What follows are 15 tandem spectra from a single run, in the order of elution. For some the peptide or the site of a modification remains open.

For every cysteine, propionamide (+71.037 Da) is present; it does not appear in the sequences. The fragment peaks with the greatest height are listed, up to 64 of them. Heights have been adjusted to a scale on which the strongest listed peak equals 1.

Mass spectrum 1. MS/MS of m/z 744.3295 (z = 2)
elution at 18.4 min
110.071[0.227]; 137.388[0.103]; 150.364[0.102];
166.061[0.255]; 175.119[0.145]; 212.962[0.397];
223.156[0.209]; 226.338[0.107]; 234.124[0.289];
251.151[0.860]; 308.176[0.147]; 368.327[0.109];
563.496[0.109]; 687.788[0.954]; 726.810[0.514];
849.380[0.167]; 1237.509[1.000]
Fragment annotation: y1 +R 175.12 | y6 849.38 | y10 1237.51 | y11^2 +H 687.79 | b2 +LH 251.15 | b3 +G 308.18 | a2 223.16 | immonium H 110.07
Peptide call: LHGSEDQEAW[+31.9898]QR (prob. 35%)

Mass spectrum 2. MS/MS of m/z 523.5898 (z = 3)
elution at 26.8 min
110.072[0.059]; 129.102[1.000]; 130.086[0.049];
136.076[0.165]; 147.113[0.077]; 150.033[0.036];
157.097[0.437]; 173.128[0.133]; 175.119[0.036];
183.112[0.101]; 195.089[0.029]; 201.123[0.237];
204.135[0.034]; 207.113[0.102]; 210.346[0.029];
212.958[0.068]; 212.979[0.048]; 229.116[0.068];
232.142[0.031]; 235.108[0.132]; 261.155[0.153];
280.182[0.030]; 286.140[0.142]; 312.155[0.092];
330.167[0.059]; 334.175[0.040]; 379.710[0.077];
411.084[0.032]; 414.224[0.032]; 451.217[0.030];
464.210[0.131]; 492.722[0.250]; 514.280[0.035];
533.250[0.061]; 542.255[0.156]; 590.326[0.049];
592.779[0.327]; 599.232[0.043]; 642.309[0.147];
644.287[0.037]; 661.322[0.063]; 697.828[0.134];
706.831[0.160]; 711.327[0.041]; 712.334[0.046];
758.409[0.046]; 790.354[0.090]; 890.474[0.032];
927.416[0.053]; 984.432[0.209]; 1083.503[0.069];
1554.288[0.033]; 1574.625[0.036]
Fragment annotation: y1 +K 147.11 | y2 +G 204.14 | y3 +G 261.16 | y5 +E[+14.0157]E 533.25 | y6 +Q 661.32 | y7 +E 790.35 | y8 +H 927.42 | y8^2 464.21 | y9 +G 984.43 | y9^2 492.72 | y10 +V 1083.50 | y10^2 542.26 | y11^2 +T 592.78 | y12^2 +V 642.31 | y13^2 +E 706.83 | b2 +GV 157.10 | b3 +E 286.14 | y1-17 130.09 | y6-17 644.29 | y13-18^2 697.83 | a2 129.10 | internal-VT-28 173.13 | internal-VT-18 183.11 | internal-VT 201.12 | internal-VE 229.12 | internal-EVT-18 312.16 | internal-EVT 330.17 | immonium H 110.07
Peptide call: GVEVTVGHEQE[+14.0157]EGGK (prob. 45%) / GVEVTVGHEQEE[+14.0157]GGK (prob. 45%)
These differ only in where the modification sits.

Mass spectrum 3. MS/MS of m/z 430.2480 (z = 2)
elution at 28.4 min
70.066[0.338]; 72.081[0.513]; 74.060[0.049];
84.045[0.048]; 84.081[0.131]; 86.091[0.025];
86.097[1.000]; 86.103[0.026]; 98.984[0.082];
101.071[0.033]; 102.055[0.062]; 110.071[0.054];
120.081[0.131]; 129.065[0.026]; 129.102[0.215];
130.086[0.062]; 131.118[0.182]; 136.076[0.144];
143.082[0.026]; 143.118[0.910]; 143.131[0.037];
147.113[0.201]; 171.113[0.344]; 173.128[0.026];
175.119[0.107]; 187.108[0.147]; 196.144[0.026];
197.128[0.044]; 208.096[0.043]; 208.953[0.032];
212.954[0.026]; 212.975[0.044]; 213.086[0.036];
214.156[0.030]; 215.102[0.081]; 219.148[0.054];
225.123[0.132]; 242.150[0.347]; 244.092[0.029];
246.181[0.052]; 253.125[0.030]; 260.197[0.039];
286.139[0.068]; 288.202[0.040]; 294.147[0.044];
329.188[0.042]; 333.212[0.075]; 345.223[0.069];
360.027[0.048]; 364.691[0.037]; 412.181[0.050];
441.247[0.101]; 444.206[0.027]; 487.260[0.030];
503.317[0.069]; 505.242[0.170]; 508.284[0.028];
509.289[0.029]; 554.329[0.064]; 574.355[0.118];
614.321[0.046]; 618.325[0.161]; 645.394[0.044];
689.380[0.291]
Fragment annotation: y1 +K 147.11 | y2 +V 246.18 | y3 +S 333.21 | y5 +GL 503.32 | y6 +A 574.36 | y7 +D 689.38 | b2 +AV 171.11 | b3 +D 286.14 | y1-18 129.10 | y1-17 130.09 | a2 143.12 | internal-AG-28 101.07 | internal-AG 129.07 | internal-SV 187.11 | internal-VD 215.10 | internal-AGL 242.15 | internal-DAG 244.09 | immonium V 72.08 | immonium K-17 84.08 | immonium L/I 86.10
Peptide call: AVDAGLSVK (prob. 95%)
Monoisotopic mass: 858.4811 Da | Intensity explained: 62% | Taxon: Bos taurus

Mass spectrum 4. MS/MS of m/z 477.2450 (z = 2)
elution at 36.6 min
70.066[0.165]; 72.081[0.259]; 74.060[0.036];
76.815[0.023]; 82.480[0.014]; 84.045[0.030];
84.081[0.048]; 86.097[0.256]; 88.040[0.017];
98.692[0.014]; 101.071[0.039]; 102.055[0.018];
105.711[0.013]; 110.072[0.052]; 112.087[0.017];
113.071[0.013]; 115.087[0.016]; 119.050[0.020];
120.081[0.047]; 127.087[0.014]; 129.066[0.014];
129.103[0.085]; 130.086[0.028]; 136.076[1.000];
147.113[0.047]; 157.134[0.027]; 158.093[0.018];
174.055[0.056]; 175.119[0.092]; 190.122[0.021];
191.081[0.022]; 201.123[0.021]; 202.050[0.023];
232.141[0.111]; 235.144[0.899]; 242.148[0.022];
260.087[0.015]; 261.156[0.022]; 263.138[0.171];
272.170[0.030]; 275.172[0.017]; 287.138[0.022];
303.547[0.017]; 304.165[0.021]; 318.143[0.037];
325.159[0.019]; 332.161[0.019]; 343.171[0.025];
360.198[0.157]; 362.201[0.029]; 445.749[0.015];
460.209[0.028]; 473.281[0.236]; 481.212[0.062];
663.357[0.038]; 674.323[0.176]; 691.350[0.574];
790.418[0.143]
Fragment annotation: y1 +R 175.12 | y2 +G 232.14 | y3 +Q 360.20 | y4 +L 473.28 | y5 +W[+31.9898] 691.35 | y6 +V 790.42 | b2 +YV 263.14 | b3 +W[+31.9898] 481.21 | y1-17 158.09 | y3-17 343.17 | y5-17 674.32 | a2 235.14 | internal-LQ 242.15 | internal-W[+31.9898]L-28 304.17 | internal-VW[+31.9898] 318.14 | internal-W[+31.9898]L 332.16 | immonium V 72.08 | immonium Q-17 84.05 | immonium L/I 86.10 | immonium Q 101.07 | immonium R-17 112.09 | immonium Y 136.08
Peptide call: YVW[+31.9898]LQGR (prob. 90%)
Monoisotopic mass: 952.4767 Da | Intensity explained: 80% | Taxon: Bos taurus

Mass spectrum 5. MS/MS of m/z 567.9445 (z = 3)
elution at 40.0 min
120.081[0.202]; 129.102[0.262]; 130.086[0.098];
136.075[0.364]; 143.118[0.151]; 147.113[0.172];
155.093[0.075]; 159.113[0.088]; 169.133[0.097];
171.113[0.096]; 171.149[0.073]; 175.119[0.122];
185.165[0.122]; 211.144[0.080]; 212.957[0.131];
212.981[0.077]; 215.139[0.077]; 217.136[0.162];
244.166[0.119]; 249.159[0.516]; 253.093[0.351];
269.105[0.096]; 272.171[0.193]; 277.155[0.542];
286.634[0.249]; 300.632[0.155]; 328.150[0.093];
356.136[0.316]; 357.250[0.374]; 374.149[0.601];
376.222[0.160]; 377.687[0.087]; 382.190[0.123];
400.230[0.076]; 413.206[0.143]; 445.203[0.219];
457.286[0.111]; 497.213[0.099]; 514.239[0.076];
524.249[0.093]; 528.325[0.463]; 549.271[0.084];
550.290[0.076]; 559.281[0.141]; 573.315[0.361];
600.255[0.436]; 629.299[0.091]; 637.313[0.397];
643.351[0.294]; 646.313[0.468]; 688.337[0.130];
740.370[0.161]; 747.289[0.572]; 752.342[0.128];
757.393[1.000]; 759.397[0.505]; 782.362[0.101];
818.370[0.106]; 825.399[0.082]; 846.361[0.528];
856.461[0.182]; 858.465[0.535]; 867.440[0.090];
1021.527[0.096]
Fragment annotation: y1 +K 147.11 | y2 +P 244.17 | y4 +GR 457.29 | y5 +A 528.33 | y6 +D 643.35 | y7 +N 757.39 | y8 +V 856.46 | b2 +HW[+31.9898] 356.14 | b4 +PF 600.26 | b4^2 300.63 | b5 +M[+15.9949] 747.29 | b5^2 374.15 | b6 +V 846.36 | y1-18 129.10 | y1-17 130.09 | y7-17 740.37 | b6-64 782.36 | a6 818.37 | immonium F 120.08
Peptide call: HW[+31.9898]PFM[+15.9949]VVNDAGRPK (prob. 90%)
Monoisotopic mass: 1700.8093 Da | Intensity explained: 41% | Taxon: Bos taurus

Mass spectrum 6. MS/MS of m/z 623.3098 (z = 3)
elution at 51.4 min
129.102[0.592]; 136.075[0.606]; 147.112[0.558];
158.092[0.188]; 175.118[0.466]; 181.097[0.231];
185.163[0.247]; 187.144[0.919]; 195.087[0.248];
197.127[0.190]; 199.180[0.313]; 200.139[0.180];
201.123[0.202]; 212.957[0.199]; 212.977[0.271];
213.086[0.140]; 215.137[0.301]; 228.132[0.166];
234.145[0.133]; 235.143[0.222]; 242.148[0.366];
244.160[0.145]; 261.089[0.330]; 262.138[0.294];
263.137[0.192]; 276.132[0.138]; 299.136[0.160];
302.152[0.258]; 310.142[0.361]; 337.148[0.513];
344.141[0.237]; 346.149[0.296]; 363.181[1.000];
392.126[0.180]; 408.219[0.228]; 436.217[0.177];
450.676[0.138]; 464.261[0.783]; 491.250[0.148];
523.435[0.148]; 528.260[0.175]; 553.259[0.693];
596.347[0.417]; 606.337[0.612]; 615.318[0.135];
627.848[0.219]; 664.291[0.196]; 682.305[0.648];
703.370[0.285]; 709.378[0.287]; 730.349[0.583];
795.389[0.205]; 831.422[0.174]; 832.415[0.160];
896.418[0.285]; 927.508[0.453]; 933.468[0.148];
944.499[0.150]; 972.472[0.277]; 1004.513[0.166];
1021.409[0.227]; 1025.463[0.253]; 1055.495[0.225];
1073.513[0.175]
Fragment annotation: y1 +K 147.11 | y2 +M[+31.9898] 310.14 | y5 +GSV 553.26 | y6 +E 682.31 | y7 +I 795.39 | y8 +T 896.42 | y9 +E 1025.46 | b2 +TI 215.14 | b5 +RPM[+15.9949] 615.32 | b6 +D 730.35 | b8 +IE 972.47 | b9 +T 1073.51 | y1-18 129.10 | y6-18 664.29 | b2-18 197.13 | b9-18 1055.50 | b9-18^2 528.26 | a2 187.14
Peptide call: TIRPM[+15.9949]DIETIEGSVM[+31.9898]K (prob. 85%)
Monoisotopic mass: 1866.9067 Da | Intensity explained: 35% | Taxon: Bos taurus

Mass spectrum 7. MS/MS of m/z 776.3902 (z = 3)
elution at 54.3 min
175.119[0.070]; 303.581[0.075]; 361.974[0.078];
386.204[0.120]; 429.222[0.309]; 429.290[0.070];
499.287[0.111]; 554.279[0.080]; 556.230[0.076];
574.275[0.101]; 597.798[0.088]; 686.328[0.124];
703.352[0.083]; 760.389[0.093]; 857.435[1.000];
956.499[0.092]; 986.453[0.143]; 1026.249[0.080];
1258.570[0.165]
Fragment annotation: y8 760.39 | y9 +P 857.44 | y9^2 429.22 | y10 +V 956.50 | b4 386.20 | b5 +L 499.29 | b7 +GM[+15.9949] 703.35 | b10 +DPA 986.45 | b13 +SGQ 1258.57 | b7-17 686.33
Peptide call: ISGQLGM[+15.9949]DPASGQLVPGGVAEEAK (prob. 85%)
Monoisotopic mass: 2326.1475 Da | Intensity explained: 76% | Taxon: Bos taurus | Termini: one end was not made by the enzyme

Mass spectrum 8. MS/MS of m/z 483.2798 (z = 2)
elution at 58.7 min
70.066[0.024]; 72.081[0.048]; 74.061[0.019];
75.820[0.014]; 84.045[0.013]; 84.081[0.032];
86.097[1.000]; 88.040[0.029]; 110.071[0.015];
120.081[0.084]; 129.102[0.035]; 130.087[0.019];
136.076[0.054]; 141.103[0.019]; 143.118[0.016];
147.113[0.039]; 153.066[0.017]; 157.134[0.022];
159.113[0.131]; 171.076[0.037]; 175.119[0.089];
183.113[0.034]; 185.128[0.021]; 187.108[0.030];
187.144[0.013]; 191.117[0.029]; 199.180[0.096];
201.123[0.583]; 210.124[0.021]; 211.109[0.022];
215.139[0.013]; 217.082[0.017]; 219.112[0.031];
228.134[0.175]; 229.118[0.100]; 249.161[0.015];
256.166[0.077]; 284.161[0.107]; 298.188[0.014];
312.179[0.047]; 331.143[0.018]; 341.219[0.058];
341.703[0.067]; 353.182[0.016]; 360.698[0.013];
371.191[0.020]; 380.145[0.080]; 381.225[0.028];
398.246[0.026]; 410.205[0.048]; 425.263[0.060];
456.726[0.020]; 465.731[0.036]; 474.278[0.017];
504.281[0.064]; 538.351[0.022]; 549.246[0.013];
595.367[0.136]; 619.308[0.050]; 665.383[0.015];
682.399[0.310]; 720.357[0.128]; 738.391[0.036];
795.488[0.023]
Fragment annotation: y1 +R 175.12 | y2 +H 312.18 | y3 +L 425.26 | y4 +L 538.35 | y5 +G 595.37 | y5^2 298.19 | y6 +S 682.40 | y6^2 341.70 | y7 +L 795.49 | y7^2 398.25 | b2 +[+27.9949]-AA 171.08 | b3 +L 284.16 | b4 +S 371.19 | b2-18 153.07 | b4-18 353.18 | b5-18 410.21 | a3 256.17 | parent-18^2 474.28 | internal-AL-28 157.13 | internal-LS-18 183.11 | internal-AL 185.13 | internal-LS 201.12 | immonium L/I 86.10 | immonium H 110.07
Peptide call: [+27.9949]-AALSGLLHR (prob. 85%)
Monoisotopic mass: 964.5454 Da | Intensity explained: 62% | Taxon: Bos taurus

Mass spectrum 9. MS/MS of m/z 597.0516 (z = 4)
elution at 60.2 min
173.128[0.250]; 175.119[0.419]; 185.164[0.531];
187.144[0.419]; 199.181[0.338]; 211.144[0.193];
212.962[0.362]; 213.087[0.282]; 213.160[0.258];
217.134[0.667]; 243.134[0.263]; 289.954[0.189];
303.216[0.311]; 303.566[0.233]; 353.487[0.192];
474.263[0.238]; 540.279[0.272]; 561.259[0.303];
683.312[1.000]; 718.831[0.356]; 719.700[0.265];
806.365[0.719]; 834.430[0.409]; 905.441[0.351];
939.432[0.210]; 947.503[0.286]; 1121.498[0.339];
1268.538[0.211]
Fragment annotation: y1 +R 175.12 | y2 +K 303.22 | y7 806.37 | y8 +V 905.44 | y10 +SE 1121.50 | y10^2 561.26 | y12^2 +PF 683.31 | y13^2 +A 718.83 | b7 834.43 | b8 +L 947.50 | b8^2 474.26 | b17-17^2 939.43 | internal-EI 243.13
Peptide call: TKEIFTNLAPFSEVSDDGEKR isolated at M+2 (prob. 90%)
Monoisotopic mass: 2382.1703 Da | Intensity explained: 53% | Taxon: Bos taurus

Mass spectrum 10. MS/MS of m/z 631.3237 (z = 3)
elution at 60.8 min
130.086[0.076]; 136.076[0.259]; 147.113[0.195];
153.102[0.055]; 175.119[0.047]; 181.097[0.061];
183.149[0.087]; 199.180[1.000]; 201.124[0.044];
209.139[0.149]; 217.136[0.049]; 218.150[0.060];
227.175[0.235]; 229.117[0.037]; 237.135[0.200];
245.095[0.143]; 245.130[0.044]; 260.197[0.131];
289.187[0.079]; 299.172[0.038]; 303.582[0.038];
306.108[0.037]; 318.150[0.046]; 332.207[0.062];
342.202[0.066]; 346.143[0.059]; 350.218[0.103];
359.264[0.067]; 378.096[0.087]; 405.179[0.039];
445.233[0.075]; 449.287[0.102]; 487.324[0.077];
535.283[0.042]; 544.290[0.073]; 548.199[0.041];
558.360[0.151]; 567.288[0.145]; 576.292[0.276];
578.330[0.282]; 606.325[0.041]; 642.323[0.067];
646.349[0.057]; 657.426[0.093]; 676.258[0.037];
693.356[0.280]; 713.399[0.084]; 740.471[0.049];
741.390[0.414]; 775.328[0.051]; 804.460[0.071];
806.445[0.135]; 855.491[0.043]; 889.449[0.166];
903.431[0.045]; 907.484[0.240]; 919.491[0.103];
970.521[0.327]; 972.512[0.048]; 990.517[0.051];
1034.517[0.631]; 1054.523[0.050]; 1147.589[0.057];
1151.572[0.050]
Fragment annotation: y1 +K 147.11 | y2 +A 218.15 | y3 +A 289.19 | y5 +W[+31.9898]V 606.33 | y6 +S 693.36 | y7 +L 806.45 | y8 +T 907.48 | y9 +M[+15.9949] 1054.52 | y10 +P 1151.57 | y10^2 576.29 | b2 +HV 237.14 | b3 +L 350.22 | b4 +V 449.29 | b5 +E 578.33 | b6 +Y 741.39 | y1-17 130.09 | y2-17 201.12 | y10-64^2 544.29 | y10-18^2 567.29 | b3-18 332.21 | a2 209.14 | a6 713.40 | internal-VE 229.12 | internal-PM[+15.9949] 245.10 | internal-SW[+31.9898] 306.11 | internal-LVE 342.20 | internal-PM[+15.9949]T 346.14 | internal-SW[+31.9898]V 405.18 | immonium Y 136.08
Peptide call: HVLVEYPM[+15.9949]TLSW[+31.9898]VAAK (prob. 85%)
Monoisotopic mass: 1890.9550 Da | Intensity explained: 47% | Taxon: Bos taurus

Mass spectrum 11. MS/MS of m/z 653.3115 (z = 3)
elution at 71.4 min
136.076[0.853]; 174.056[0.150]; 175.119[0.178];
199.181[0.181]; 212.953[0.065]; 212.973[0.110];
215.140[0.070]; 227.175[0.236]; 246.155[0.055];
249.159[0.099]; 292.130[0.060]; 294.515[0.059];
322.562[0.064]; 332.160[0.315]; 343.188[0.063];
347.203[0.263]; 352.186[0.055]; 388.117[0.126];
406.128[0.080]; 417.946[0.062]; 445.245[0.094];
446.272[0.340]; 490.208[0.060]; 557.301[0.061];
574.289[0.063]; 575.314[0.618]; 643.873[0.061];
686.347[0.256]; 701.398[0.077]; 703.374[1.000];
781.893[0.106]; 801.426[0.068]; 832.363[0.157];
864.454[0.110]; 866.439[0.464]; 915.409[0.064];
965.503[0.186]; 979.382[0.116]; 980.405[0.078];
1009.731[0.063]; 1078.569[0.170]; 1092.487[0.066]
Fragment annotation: y1 +R 175.12 | y2 +A 246.16 | y3 +T 347.20 | y4 +V 446.27 | y5 +E 575.31 | y6 +Q 703.37 | y6^2 352.19 | y7 +Y 866.44 | b2 +LW[+31.9898] 332.16 | b3 +L 445.25 | b4 +E 574.29 | b6 +EE 832.36 | b8 +M[+15.9949]L 1092.49 | y5-18 557.30 | y6-17 686.35 | y6-18^2 343.19 | b7-64 915.41 | internal-YQ 292.13 | internal-EEM[+15.9949]-18 388.12 | internal-EEM[+15.9949] 406.13 | immonium Y 136.08
Peptide call: LW[+31.9898]LEEEM[+15.9949]LYQEVTAR (prob. 90%)
Monoisotopic mass: 1956.9139 Da | Intensity explained: 70% | Taxon: Bos taurus

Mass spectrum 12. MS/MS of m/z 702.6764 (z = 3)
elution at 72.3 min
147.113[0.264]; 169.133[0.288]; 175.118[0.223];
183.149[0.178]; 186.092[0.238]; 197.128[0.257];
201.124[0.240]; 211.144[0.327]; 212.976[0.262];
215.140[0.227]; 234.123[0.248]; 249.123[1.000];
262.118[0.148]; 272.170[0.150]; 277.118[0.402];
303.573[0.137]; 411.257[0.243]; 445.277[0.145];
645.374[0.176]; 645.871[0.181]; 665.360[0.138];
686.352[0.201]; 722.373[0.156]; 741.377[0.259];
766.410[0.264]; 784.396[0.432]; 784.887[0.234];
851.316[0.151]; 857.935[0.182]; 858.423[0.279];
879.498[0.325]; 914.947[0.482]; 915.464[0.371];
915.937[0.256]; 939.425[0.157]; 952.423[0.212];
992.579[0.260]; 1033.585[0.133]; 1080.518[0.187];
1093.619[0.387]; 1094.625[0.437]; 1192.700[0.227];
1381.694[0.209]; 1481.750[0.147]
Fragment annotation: y1 +K 147.11 | y6 722.37 | y8 +DD 952.42 | y9 +K 1080.52 | y12 +SLT 1381.69 | y14^2 +SV 784.40 | y15^2 +F 857.94 | y16^2 +N 914.95 | b2 +FE 277.12 | a2 249.12
Peptide call: FENFSVSLTKDDFEDALK isolated at M+1 (prob. 90%)
Monoisotopic mass: 2104.0001 Da | Intensity explained: 31% | Taxon: Bos taurus

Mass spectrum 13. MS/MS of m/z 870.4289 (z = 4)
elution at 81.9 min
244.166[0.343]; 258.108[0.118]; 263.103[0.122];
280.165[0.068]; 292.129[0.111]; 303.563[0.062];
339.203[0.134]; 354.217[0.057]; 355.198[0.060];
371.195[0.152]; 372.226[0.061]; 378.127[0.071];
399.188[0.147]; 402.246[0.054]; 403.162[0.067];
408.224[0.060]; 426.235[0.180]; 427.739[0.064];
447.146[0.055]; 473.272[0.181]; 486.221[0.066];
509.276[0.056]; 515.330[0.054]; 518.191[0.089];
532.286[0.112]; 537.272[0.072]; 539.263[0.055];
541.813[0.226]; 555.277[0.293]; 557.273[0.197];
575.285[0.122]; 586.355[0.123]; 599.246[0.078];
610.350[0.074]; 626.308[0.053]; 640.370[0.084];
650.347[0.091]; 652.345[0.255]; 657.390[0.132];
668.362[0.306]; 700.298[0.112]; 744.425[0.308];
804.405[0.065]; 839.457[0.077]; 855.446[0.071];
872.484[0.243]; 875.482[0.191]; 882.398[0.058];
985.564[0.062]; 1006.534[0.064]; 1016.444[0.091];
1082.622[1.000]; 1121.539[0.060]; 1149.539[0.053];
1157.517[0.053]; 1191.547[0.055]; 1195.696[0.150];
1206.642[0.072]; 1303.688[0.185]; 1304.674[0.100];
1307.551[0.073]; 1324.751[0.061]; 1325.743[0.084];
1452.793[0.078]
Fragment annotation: y2 +PK 244.17 | y3 +Q 372.23 | y4 +T 473.27 | y5 +I 586.36 | y6 +A 657.39 | y7 +S 744.43 | y8 +Q 872.48 | y9 +I 985.56 | y10 +P 1082.62 | y10^2 541.81 | y11 +L 1195.70 | y12 +E 1324.75 | y13 +Q 1452.79 | y16^2 +PSI 875.48 | b3 +GFS 292.13 | b6 +PSV 575.29 | b11 1191.55 | y3-17 355.20 | y6-17 640.37 | y8-17 855.45 | y8-18^2 427.74 | b6-18 557.27 | internal-QE 258.11 | internal-DF 263.10 | internal-PIQ 339.20 | internal-IQE 371.20 | internal-DFD 378.13 | internal-PSVD 399.19 | internal-WDT 403.16 | internal-PSIQ 426.24 | internal-DWDT 518.19 | internal-PSIQE 555.28 | internal-PSIQEL 668.36 | internal-PSVDWD 700.30 | y12+i 1325.74
Peptide call: GFSPSVDWDTVDFDSAPSIQELPIQSAITQPK isolated at M+3 (prob. 99%)
Monoisotopic mass: 3474.6831 Da | Intensity explained: 72% | Taxon: Bos taurus

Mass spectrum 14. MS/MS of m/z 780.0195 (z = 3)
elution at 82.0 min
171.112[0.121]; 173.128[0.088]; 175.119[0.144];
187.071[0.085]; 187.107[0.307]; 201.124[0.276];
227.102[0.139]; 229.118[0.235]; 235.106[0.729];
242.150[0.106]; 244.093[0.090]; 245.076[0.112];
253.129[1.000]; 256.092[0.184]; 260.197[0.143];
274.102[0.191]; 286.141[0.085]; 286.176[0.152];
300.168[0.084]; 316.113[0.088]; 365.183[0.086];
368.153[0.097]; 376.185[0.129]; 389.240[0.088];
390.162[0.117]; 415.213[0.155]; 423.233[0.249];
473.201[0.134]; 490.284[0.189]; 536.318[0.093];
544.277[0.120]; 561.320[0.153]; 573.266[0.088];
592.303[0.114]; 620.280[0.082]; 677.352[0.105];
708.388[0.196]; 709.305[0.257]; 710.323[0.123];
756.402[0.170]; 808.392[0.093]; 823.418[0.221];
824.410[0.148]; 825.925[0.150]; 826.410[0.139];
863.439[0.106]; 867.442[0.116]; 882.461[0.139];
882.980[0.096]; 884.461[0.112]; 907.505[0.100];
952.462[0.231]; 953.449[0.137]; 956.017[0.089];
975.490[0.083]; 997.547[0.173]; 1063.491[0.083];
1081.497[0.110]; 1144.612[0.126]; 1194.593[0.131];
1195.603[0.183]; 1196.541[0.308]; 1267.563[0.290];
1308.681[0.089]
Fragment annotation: y2 +LK 260.20 | y3 +E 389.24 | y4 +T 490.28 | y5 +A 561.32 | y6 +F 708.39 | y7 +D 823.42 | y8 +E 952.46 | y9 +E 1081.50 | y10 +D 1196.54 | y11 +A 1267.56 | y9-18 1063.49 | y13-18^2 710.32 | a2 235.11 | internal-AVA 242.15 | internal-VAD 286.14 | internal-ADE 316.11 | internal-PEY 390.16
Peptide call: DFPEYTFAVADEEDFATELK isolated at M+1 (prob. 99%)
Monoisotopic mass: 2336.0372 Da | Intensity explained: 31% | Taxon: Bos taurus

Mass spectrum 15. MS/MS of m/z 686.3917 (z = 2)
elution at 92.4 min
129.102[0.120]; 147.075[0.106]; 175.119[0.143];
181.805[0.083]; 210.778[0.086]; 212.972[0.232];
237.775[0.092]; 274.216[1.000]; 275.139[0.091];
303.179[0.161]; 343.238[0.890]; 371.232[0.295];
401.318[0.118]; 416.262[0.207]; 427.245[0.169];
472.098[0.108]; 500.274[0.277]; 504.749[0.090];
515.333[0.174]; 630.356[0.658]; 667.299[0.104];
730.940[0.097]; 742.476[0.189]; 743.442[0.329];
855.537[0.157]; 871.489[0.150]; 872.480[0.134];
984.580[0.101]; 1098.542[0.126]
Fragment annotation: y1 +R 175.12 | y2 +Q 303.18 | y3 +I 416.26 | y4 +V 515.33 | y5 +D 630.36 | y6 +I 743.44 | y7 +Q 871.49 | b4 500.27 | y7-18^2 427.25
Peptide call: RTLEQIDVIQR isolated at M+1 (prob. 99%)
Monoisotopic mass: 1369.7678 Da | Intensity explained: 35% | Taxon: Bos taurus

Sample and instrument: The material is from Bos taurus. Sample conditions: strain: German Holstein; material: kidney cortex and medulla; medium: total mixed ration, 15% crude protein. Digestion enzyme: trypsin. Note that the instrument was Q Exactive HF.